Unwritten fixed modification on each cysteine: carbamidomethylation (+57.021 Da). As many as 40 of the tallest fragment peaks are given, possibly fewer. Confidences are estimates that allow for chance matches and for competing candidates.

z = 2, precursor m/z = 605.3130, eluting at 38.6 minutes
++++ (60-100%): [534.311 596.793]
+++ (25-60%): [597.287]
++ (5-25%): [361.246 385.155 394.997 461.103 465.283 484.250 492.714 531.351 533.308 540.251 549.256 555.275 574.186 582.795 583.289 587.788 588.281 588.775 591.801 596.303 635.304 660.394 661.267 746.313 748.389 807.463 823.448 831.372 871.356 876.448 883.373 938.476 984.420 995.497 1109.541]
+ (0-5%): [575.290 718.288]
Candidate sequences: {"ELCFEGITLK": 0.99}
Elemental formula: C54H88N12O17S
Share of listed intensity explained: 19%
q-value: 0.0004
Neutral mass: 1208.611 Da
Peak assignments: y3 361.246, y5 531.351, y6 660.394, y7 807.463, y8^2+ 484.250, b3-H2O 385.155, b5-H2O 661.267, b6-H2O 718.288, b7-H2O 831.372, prec-H2O^2+ 596.303

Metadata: The sample is from Staphylococcus aureus. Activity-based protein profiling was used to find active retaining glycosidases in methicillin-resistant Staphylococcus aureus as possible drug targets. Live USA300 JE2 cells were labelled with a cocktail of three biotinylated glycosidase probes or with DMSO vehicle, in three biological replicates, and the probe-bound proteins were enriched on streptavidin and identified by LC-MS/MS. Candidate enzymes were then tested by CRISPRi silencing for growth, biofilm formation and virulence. Recorded for this sample: strain: USA300 JE2; material: cells; medium: tryptic soy agar with 100 mM MgCl2; time: 24 h growth; extract: streptavidin enrichment of probe-labelled proteins. Enzyme used for proteolysis: trypsin. Which instrument and fragmentation? LTQ Orbitrap and CID.